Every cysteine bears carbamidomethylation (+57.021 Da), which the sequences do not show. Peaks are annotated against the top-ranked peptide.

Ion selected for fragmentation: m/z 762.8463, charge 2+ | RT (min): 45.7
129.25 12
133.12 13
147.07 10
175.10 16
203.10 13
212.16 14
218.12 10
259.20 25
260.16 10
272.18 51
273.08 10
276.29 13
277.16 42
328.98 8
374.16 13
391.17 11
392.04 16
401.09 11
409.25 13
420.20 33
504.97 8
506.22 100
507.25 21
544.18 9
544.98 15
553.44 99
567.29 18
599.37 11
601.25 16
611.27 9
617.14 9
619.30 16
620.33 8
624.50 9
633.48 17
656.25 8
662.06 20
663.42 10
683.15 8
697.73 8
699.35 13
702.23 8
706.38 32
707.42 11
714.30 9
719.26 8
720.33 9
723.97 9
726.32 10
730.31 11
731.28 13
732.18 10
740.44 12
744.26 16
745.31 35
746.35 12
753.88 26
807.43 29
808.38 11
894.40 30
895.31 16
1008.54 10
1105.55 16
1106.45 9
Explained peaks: 506.22 y4, 553.44 y10^2, 272.18 y2, 420.20 b4, 706.38 y6, 894.40 y8, 807.43 y7, 753.88 precursor-H2O^2, 507.25 y4 M+1, 633.48 y11^2, 601.25 y5-H2O, 175.10 y1 or a2, 619.30 y5, 1105.55 y10, 895.31 y8 M+1, 409.25 y3, 203.10 b2, 808.38 y7 M+1, 391.17 y3-H2O, 707.42 y6 M+1, 1008.54 y9, 1106.45 y10 M+1, 620.33 y5 M+1, 719.26 y13^2, 504.97 y9^2
Match: SDGCPNSTSLPHPR
Estimated confidence: 99%
Chemical formula: C61H97N21O23S
Monoisotopic mass: 1523.6787 Da
Error: -0.4 ppm
Intensity explained: 55%
Bonds covered: 12 of 13
Source protein: SH2 domain-containing protein 3C (Sh2d3c, Q9QZS8)
Protein positions: 369-382

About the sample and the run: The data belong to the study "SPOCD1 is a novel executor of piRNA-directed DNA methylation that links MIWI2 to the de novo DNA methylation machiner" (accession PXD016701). This sample is of Mus musculus origin. Sample conditions: material: foetal testis; time: embryonic day 16.5; genotype: wild type; treatment: benzonase; extract: anti-HA immunoprecipitation. Protein digestion was performed with trypsin. Mass spectrometer Orbitrap Fusion Lumos, fragmentation HCD. Fragment m/z values are accurate only to about 0.5.